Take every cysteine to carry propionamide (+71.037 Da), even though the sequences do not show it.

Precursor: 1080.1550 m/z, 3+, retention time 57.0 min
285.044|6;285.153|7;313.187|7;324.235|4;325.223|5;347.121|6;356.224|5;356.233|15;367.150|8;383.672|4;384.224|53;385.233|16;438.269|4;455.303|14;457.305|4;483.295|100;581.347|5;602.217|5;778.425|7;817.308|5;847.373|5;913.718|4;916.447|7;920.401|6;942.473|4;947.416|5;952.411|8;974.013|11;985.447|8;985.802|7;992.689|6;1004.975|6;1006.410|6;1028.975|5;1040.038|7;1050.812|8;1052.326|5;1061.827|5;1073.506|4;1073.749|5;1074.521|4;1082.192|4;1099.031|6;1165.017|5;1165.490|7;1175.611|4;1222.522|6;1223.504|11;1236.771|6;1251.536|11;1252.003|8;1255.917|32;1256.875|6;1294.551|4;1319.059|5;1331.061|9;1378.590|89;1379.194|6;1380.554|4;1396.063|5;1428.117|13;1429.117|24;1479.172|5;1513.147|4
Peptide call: GGVAVVPASGDCVPSPCHNGGTCLEEEEGVR
How sure: 90%
Modified residues: only the fixed ones
Molecular formula: C132H212N40O49S3
Share of listed intensity explained: 42%
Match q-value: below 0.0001
Stretches of unproven order: G1-V3, P7-A8, S9-G10, C12-L24, E25-R31
Ion assignments: {"b6": 483.295, "y25 2+": 1378.590, "b5": 384.224, "y26 2+": 1428.117, "b4": 285.153, "y21 2+": 1222.522, "y20 2+": 1165.017, "y7": 847.373, "y23 2+": 1294.551, "y28 2+": 1513.147}

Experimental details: Organism: Homo sapiens. Experimental condition: material: cerebral cortex; clinical group: chronic traumatic encephalopathy; extract: sarkosyl-insoluble fraction. Enzymatic digestion was performed using trypsin. These spectra were measured on timsTOF Pro.